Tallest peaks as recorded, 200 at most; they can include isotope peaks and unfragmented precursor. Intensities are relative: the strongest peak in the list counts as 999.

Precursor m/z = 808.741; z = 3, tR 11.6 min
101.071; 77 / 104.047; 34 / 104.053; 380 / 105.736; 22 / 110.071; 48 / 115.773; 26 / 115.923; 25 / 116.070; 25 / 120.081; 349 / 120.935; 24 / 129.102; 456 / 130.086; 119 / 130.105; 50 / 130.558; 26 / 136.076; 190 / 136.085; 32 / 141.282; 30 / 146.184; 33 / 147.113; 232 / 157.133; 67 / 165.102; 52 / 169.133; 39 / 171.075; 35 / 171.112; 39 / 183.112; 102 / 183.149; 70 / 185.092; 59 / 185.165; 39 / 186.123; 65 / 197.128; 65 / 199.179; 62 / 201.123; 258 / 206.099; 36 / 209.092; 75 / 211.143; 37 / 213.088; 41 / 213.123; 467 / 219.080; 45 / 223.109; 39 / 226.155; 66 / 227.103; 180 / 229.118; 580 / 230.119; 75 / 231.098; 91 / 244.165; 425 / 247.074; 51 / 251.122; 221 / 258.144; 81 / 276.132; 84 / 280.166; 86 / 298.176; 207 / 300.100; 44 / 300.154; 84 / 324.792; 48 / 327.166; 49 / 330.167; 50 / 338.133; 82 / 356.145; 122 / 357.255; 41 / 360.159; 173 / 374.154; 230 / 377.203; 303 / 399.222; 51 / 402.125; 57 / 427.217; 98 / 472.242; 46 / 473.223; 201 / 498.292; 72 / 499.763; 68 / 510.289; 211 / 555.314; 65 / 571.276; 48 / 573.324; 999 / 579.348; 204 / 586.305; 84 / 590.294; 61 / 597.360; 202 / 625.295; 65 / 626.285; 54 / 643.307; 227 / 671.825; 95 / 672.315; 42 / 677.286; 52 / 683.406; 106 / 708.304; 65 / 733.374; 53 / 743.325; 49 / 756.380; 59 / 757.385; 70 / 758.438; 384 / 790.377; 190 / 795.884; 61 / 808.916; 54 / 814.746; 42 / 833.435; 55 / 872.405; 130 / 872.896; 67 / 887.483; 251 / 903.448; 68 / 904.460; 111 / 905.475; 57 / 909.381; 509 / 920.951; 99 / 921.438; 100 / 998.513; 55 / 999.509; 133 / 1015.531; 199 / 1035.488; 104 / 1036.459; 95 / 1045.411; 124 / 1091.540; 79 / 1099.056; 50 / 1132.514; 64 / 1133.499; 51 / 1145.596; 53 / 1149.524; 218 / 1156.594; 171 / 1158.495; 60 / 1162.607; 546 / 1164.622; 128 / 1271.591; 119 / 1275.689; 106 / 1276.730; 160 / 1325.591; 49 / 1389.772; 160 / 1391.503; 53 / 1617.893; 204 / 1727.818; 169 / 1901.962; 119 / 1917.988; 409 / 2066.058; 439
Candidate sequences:
1) LDMFGNDDKLIFQEGKPVTEK	0.99
Molecular formula: C108H170N26O35S; Calculated monoisotopic mass: 2423.2043 Da; Intensity explained: 42%; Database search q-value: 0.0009; Neutral mass: 2423.201 Da
Identified fragments:
mz,ion
573.32,y5
229.12,b2
1162.61,y10
129.10,y1-H2O
1917.99,y17
758.44,y7
104.05,immonium M
120.08,immonium F
377.20,y3
201.12,a2
887.48,y8
147.11,y1
1149.52,b10
298.18,int PVT
1015.53,y9
360.16,b3
130.09,y1-NH3
1275.69,y11
683.41,y6-H2O
427.22,int PVTE
280.17,int PVT-H2O
258.14,y2-H2O
101.07,immonium Q
230.12,b2 M+1
499.76,y9-NH3++
555.31,y5-H2O
402.13,int GNDD
998.51,y9-NH3
330.17,int VTE
130.11,y1-H2O M+1
472.24,int DDKL

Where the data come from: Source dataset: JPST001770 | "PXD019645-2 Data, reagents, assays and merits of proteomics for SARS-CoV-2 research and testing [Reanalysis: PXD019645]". Proteins were digested with trypsin. Data acquired on Orbitrap Fusion Lumos.